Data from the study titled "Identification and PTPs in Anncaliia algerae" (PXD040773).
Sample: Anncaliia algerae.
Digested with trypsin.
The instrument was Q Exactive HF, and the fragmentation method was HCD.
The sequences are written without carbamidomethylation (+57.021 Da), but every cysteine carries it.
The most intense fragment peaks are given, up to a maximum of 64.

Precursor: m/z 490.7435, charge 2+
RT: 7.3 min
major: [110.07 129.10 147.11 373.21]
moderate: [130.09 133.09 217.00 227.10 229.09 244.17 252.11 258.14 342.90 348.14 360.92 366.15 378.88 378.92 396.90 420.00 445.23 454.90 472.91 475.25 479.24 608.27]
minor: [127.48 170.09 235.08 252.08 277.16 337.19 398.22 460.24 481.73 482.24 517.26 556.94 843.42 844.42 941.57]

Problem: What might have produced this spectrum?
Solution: HNNIEPEK (prob. 98%)

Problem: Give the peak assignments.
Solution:
| m/z | ion |
|---|---|
| 110.07 | immonium H |
| 373.21 | y3 |
| 147.11 | y1 |
| 129.10 | y1-18 |
| 608.27 | b5 |
| 252.11 | b2 |
| 130.09 | y1-17 |
| 479.24 | b4 |
| 227.10 | internal-EP |
| 366.15 | b3 |
| 258.14 | y2-18 |
| 229.09 | internal-NN |
| 348.14 | b3-18 |
| 482.24 | precursor-17^2 |
| 844.42 | y7 13C |
| 843.42 | y7 |
| 235.08 | b2-17 |
| 481.73 | precursor-18^2 |

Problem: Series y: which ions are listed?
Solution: y1, y3 and y7.

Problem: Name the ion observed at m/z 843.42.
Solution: You are looking at y7 at m/z 843.42, which corresponds to the last 7 residues (NNIEPEK), charge 1+.

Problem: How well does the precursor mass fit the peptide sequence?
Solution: The theoretical m/z is 490.7434, which gives an error of +0.1 ppm.